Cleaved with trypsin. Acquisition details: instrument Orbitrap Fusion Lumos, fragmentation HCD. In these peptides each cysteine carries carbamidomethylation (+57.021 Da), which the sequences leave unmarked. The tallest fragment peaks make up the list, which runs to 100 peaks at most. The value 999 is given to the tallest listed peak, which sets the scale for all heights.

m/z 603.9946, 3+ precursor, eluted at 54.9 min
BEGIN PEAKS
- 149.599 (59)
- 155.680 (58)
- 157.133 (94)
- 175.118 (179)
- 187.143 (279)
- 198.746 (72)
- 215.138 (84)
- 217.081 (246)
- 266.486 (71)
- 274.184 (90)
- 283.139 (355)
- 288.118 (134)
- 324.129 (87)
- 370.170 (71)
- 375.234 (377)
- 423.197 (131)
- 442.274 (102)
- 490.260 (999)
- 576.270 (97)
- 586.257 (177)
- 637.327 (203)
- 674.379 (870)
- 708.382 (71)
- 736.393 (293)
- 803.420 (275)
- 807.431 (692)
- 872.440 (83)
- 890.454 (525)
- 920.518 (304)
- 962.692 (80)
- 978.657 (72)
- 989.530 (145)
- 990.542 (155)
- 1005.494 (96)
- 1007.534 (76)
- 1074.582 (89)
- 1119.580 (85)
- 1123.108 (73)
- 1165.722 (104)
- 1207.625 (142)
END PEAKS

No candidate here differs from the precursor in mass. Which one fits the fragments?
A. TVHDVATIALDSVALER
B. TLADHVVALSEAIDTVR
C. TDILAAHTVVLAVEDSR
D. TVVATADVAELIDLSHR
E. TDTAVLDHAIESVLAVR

B, namely TLADHVVALSEAIDTVR.

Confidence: high, 99%
Peaks accounted for:
- y4, 490.260
- y6, 674.379
- b8, 807.431
- y8, 890.454
- y3, 375.234
- b9, 920.518
- b7, 736.393
- a2, 187.143
- y7, 803.420
- SE internal, 217.081
- b6, 637.327
- y1, 175.118
- b10-H2O iso1, 990.542
- b10-H2O, 989.530
- b12, 1207.625
- SEA internal, 288.118
- ADHV internal, 423.197
- y2, 274.184
- y10, 1074.582
- ADH internal, 324.129
- b2, 215.138
- y8-H2O, 872.440